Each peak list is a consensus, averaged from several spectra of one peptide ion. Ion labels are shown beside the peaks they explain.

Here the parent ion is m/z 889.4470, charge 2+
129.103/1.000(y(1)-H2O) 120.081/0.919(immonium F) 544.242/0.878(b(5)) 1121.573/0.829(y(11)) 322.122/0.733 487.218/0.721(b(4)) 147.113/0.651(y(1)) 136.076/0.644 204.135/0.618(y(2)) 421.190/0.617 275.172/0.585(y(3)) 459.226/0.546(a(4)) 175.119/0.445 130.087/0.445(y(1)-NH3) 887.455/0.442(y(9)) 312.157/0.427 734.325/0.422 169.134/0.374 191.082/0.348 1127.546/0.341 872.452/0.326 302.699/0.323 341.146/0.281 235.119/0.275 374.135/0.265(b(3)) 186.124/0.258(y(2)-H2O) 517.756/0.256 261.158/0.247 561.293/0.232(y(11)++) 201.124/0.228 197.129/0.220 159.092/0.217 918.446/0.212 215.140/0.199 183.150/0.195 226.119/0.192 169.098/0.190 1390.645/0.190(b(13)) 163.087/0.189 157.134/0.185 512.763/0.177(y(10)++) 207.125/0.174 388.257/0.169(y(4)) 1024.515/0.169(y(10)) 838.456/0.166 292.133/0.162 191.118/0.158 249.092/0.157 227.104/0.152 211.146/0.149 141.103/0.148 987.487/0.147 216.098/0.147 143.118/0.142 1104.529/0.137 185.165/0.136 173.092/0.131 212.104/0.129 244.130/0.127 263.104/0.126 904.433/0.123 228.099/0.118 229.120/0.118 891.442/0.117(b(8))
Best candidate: Q(-17.03)DFLGLPHGVNNDIAGK (99%)
Calculated mass: 1776.8795 Da; Residues the ladder does not order: Q1-F3, G9-D13

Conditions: Sample from Escherichia coli. The fragments were produced by HCD.